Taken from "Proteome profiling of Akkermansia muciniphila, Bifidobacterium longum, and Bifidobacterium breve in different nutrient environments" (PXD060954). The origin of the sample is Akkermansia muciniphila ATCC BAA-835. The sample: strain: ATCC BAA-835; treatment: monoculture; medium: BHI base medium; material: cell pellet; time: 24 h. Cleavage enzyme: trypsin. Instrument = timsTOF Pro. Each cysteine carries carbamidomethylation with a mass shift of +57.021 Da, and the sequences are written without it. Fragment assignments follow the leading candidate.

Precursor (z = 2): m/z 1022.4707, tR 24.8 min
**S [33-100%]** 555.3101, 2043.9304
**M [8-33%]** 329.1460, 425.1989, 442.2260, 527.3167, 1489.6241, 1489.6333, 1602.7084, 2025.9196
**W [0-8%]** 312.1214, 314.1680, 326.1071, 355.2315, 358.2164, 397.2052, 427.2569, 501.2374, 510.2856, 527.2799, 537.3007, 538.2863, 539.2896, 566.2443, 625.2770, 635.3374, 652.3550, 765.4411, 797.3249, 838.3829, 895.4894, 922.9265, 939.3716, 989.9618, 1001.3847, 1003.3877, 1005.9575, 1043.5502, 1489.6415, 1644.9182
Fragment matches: b3-NH3 = 312.1214, AEL internal = 314.1680, b3 = 329.1460, b4-NH3 = 425.1989, AELL internal = 427.2569, b4 = 442.2260, y4-CH4SO = 501.2374, a5 = 527.3167, b5-H2O = 537.3007, b5-NH3 = 538.2863, b5 = 555.3101, b6-NH3 = 635.3374, b6 = 652.3550, b7 = 765.4411, y6 = 797.3249, b8-NH3 = 895.4894, y15(2+) = 922.9265, y8 = 1001.3847, b9 = 1043.5502, y12 = 1489.6333, y13 = 1602.7084, parent = 2043.9304
Top hit: QAELLPIFMGM(ox)MTDM(ox)QR
P(correct): 0.50
Close rivals: QAELLPIFMGM(ox)M(ox)TDMQR, 0.45
The doubt is over which residue is modified.
Observed mass: 2042.927 Da